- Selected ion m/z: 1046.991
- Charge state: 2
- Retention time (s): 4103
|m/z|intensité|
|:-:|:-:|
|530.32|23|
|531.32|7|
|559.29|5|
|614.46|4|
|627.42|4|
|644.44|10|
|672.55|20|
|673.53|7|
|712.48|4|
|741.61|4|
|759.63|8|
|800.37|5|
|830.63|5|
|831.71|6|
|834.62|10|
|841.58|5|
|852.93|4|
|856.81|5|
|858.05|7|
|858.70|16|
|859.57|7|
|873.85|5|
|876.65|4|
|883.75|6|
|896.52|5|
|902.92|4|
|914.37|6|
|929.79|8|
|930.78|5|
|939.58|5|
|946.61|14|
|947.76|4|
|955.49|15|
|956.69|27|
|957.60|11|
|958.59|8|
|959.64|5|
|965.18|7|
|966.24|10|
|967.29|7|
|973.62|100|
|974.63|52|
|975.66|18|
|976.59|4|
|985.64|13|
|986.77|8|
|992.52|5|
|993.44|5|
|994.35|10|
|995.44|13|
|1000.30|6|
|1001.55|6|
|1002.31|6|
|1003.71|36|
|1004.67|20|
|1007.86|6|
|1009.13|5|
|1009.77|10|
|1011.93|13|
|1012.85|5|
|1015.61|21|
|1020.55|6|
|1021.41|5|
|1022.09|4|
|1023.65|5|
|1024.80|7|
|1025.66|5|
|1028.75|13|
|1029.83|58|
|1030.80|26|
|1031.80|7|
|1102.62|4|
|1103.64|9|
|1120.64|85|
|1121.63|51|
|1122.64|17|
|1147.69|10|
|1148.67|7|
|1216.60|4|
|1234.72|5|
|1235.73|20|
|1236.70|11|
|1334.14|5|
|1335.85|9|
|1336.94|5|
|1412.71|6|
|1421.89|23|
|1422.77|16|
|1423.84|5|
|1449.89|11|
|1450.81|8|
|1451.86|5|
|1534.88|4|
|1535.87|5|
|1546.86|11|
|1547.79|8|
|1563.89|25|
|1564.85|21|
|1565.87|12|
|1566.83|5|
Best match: C(cam)REILSVDC(pam)STNNPSQAK
ID confidence: very likely
Mods: carbamidomethylation on C1 and propionamide on C9 | Explained intensity: 54% | Protein's organism: Homo sapiens | Residues the ladder does not order: C1-I4, P14-K18
Interpreted peaks: 530.32 (y5), 531.32 (y5 isotope), 644.44 (y6), 672.55 (b5), 673.53 (b5 isotope), 759.63 (b6), 830.63 (a7), 858.70 (b7), 859.57 (y8), 946.61 (y9), 947.76 (y9 isotope), 956.69 (b8-NH3), 957.60 (b8-NH3 isotope), 973.62 (b8), 974.63 (b8 isotope), 1102.62 (y10-H2O), 1103.64 (y10-NH3), 1120.64 (y10), 1121.63 (y10 isotope), 1147.69 (b9), 1148.67 (b9 isotope), 1234.72 (b10), 1235.73 (y11), 1236.70 (y11 isotope), 1335.85 (b11), 1336.94 (b11 isotope), 1421.89 (y13), 1422.77 (y13 isotope), 1449.89 (b12), 1450.81 (b12 isotope), 1534.88 (y14), 1535.87 (a13), 1546.86 (b13-NH3), 1547.79 (b13-NH3 isotope), 1563.89 (b13), 1564.85 (b13 isotope)

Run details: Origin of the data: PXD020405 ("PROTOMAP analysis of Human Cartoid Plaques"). Species: Homo sapiens. Enzyme: trypsin. The technique used to fragment the peptides was CID. Fragment tolerance: 0.5 m/z.